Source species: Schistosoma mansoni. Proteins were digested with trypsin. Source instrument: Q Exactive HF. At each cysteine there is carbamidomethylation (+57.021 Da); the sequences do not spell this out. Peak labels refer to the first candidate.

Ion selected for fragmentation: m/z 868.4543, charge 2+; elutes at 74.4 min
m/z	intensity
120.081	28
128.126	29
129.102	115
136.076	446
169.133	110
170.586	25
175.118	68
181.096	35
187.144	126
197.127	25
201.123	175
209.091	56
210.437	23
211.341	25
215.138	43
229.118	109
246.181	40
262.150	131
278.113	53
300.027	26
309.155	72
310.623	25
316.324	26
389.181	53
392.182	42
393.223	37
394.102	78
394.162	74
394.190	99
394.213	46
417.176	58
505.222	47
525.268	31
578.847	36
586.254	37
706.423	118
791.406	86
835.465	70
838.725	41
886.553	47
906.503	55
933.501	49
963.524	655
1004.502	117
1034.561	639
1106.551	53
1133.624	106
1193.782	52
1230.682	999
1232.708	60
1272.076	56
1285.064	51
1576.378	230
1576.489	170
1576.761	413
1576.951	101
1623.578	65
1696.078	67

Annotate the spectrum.
  175.118 y1
  706.423 y6
  835.465 y7
  906.503 y8
  963.524 y9
  1034.561 y10
  1133.624 y11
  1230.682 y12
  229.118 b2
  392.182 b3
  586.254 b5-17
  201.123 a2
  169.133 internal PV-28
  187.144 internal TI-28
  197.127 internal PV
  215.138 internal TI
  278.113 internal YN
  525.268 internal PVAGAE
  120.081 imm(F)
  136.076 imm(Y)

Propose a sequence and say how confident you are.
DIYNPVAGAEATIVFR (very high)

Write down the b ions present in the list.
b2 and b3.

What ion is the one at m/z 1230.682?
What appears at m/z 1230.682 is y12, namely the last 12 residues (PVAGAEATIVFR), charge 1+.

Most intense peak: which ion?
mz=1230.682; ion=y12; description=the last 12 residues (PVAGAEATIVFR), charge 1+

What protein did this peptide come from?
peptidylprolyl isomerase (G4VD59), residues 156 to 171 (not unique: other genes encoding it, 1).